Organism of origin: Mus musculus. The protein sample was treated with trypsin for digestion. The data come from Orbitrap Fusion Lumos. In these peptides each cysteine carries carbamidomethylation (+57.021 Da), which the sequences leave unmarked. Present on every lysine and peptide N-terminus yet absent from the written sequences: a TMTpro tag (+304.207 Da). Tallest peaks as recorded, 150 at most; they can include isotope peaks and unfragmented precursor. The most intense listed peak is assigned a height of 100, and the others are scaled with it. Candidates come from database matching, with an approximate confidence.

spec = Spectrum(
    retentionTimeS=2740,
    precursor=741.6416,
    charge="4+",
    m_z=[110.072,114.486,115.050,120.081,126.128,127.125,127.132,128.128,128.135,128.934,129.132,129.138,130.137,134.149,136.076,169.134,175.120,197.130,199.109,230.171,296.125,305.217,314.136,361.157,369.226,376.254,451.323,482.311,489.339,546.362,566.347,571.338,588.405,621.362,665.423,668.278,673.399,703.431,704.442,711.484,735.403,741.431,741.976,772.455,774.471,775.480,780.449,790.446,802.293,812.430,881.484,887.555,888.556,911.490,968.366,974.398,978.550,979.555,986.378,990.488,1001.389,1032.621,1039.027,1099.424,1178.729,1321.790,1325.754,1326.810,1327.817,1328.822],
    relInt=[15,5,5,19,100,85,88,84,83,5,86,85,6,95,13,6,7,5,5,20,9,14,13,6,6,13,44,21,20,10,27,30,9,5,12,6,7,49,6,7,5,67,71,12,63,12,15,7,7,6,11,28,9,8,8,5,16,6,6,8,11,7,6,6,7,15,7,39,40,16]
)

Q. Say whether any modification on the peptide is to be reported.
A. No modifications to list.

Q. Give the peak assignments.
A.
126.13 → reporter
127.13 → reporter
127.13 → reporter
128.13 → reporter
128.14 → reporter
129.13 → reporter
129.14 → reporter
130.14 → reporter
134.15 → reporter
199.11 → PT internal
296.13 → PTD-H2O internal
305.22 → cleaved tag
314.14 → PTD internal
361.16 → CSL internal
376.25 → b1
451.32 → y1
489.34 → b2
566.35 → y2
588.41 → b3
665.42 → y3
668.28 → PPPCES internal
703.43 → b4
774.47 → b5
775.48 → b5 M+1
780.45 → y4
881.48 → y5
887.56 → b6
888.56 → b6 M+1
978.55 → y6
979.56 → y6 M+1
990.49 → y15^2
1178.73 → b9

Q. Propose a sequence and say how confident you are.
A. AIVDALPPPCESACSLPTDVDK
Probability: 0.99